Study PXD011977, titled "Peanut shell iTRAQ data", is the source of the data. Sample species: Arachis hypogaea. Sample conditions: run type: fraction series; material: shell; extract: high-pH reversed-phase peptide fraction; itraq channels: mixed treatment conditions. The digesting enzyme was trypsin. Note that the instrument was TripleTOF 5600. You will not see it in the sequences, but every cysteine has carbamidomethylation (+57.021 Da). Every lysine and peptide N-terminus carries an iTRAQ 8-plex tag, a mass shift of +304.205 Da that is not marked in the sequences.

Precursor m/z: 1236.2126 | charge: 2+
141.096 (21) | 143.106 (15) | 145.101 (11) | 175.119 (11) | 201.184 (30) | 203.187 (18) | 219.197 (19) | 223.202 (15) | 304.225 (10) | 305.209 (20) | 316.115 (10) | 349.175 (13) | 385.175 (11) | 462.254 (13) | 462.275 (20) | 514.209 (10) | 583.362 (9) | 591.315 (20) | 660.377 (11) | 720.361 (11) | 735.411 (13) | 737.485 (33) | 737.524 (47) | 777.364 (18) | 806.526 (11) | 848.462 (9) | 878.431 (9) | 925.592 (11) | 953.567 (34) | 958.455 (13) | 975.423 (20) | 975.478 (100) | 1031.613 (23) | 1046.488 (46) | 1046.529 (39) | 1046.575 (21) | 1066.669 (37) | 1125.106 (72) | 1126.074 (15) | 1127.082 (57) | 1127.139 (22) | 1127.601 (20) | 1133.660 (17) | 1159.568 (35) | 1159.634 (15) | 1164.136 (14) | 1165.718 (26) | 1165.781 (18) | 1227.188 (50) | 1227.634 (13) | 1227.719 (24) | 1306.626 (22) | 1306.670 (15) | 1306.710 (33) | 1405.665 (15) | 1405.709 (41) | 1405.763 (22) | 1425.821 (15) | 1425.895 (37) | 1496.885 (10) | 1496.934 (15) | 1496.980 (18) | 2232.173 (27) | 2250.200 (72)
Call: KSEIVFIAPTGEEISSR (0.99)
Mods: only the fixed ones; Calculated mass: 2470.3893 Da; Precursor error: +8.6 ppm; Cleavages seen: 11 of 16; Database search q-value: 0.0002; Protein match: MBD domain-containing protein (Ahy_A07g037392, A0A445CIM7); Protein positions: 98-114; Organism: Arachis hypogaea; Precursor neutral mass: 2470.411 Da
Identified fragments: 175.119: y1, 316.115: internal GEE, 385.175: internal PTGE, 462.275: y4, 591.315: y5, 720.361: y6, 737.524: b1, 777.364: y7, 806.526: b2-H2O, 878.431: y8, 925.592: a3, 958.455: y9-NH3, 975.478: y9, 1046.529: y10, 1066.669: b4, 1165.718: b5, 1227.188: p-H2O^2, 1306.670: y12, 1405.709: y13, 1425.895: b7, 1496.934: b8